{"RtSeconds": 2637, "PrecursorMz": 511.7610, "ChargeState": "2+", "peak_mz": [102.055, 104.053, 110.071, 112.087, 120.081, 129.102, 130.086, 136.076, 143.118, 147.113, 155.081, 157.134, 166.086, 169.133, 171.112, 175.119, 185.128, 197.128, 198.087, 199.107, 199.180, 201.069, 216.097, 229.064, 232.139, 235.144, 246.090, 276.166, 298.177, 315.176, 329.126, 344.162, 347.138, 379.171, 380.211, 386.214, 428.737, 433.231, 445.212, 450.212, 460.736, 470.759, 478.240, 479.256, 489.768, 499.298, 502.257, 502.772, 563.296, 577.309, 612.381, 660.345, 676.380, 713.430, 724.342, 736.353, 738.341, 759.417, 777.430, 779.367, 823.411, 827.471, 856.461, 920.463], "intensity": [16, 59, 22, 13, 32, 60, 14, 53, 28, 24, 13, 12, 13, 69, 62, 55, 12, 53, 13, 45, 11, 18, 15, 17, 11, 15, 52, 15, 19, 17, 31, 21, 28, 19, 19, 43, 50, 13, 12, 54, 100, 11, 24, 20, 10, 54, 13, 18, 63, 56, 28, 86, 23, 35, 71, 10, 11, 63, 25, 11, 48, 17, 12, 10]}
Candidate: MNTLLAGM(+15.99)R (near certain)
Molecular formula: C41H75N13O13S2; Calculated monoisotopic mass: 1021.5049 Da; Precursor error: +2.5 ppm; Matched intensity: 36%; Stretches of unproven order: M1-N2, G7-M8
Explained peaks:
y7-H2O	759.417
y5	563.296
immonium M	104.053
y1	175.119
y5-CH4SO	499.298
y4	450.212
b2	246.090
y4-CH4SO	386.214
y7-CH4SO	713.430
b3-H2O	329.126
b3	347.138
y6-CH4SO	612.381
y7	777.430
y6	676.380
y7-H2O^2+	380.211
y3	379.171
y3-CH4SO	315.176
b2-NH3	229.064
y8-CH4SO	827.471
immonium R-NH3	112.087

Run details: Organism of origin: Marchantia polymorpha. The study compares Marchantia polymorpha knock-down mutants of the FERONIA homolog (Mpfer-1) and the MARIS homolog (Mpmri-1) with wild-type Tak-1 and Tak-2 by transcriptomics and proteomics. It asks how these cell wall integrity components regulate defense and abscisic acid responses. Protease: trypsin. Fragmentation: HCD; instrument: Q Exactive Plus.